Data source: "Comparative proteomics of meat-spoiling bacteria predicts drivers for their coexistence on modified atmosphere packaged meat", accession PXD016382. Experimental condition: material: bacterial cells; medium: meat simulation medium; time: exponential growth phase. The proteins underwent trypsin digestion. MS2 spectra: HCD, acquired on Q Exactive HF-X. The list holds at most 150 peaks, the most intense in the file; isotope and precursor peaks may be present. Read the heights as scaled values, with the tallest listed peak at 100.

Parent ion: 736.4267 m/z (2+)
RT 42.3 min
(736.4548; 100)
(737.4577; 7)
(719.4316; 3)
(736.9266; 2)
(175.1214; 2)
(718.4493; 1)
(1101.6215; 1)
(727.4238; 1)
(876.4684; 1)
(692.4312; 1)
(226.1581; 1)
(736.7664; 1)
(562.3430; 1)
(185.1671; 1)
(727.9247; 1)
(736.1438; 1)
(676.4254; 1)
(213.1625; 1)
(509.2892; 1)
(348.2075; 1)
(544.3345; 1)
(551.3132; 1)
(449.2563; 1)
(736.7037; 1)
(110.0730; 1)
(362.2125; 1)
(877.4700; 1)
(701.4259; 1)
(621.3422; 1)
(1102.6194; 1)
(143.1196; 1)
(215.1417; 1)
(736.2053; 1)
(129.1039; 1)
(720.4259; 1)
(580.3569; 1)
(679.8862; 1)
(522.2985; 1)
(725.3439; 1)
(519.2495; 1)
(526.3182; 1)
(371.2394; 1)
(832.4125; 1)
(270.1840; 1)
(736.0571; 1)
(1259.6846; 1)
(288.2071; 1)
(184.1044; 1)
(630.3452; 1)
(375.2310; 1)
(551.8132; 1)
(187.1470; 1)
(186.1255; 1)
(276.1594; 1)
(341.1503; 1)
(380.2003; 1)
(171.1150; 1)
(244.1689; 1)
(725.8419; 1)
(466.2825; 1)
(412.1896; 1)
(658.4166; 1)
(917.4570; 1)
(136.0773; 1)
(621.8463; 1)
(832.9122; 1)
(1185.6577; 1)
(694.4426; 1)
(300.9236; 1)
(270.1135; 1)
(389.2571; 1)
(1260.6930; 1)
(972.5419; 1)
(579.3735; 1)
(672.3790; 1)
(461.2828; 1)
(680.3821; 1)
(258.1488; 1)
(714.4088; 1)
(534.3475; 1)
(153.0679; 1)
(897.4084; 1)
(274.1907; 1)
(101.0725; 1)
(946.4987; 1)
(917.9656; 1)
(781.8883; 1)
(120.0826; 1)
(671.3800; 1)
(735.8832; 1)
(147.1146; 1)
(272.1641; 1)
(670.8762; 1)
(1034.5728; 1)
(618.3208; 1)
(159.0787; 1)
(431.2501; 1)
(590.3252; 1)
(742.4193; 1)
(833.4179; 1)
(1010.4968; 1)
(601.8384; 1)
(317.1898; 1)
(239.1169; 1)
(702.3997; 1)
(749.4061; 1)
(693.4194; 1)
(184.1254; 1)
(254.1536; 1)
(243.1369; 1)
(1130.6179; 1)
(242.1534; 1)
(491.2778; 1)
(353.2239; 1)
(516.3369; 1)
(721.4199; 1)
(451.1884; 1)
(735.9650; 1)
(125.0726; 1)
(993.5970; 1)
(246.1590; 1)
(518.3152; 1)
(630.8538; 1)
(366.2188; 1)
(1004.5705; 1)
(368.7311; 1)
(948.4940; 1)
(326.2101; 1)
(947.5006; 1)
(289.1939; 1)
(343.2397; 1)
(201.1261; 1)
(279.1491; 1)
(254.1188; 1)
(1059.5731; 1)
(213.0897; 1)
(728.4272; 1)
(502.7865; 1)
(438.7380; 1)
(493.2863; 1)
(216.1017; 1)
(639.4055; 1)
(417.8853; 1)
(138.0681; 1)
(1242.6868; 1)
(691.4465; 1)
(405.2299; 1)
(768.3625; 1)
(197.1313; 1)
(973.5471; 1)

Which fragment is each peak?
y1	175.1214
y7	876.4684
y7 2+	438.7380
y8	1004.5705
y8 2+	502.7865
y9	1101.6215
y9 2+	551.3132
y10 2+	601.8384
y11	1259.6846
y11 2+	630.3452
y12 2+	679.8862
b2	213.1625
b3	270.1840
b4	371.2394
y10-NH3	1185.6577
y11-H2O 2+	621.3422
y12-H2O 2+	670.8762
y12-NH3 2+	671.3800
b4-H2O	353.2239
a2	185.1671
a4	343.2397
precursor-H2O 2+	727.4238
internal VGT	258.1488
imm Q	101.0725
imm F	120.0826
y9 2+ isotope	551.8132
y11-H2O 2+ isotope	621.8463
y12 2+ isotope	680.3821
precursor-H2O 2+ isotope	727.9247
precursor-H2O 2+ 2nd isotope	728.4272
y7 isotope	877.4700
y9 isotope	1102.6194
y11 isotope	1260.6930

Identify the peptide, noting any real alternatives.
IVGTPKPLQFTDR
Confidence in the match: secure

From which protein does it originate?
Citrate lyase alpha chain (C122C_1672, A0ABP2B9P1, Leuconostoc gasicomitatum), residues 479 to 491; the same sequence is also encoded elsewhere (other genes: 1).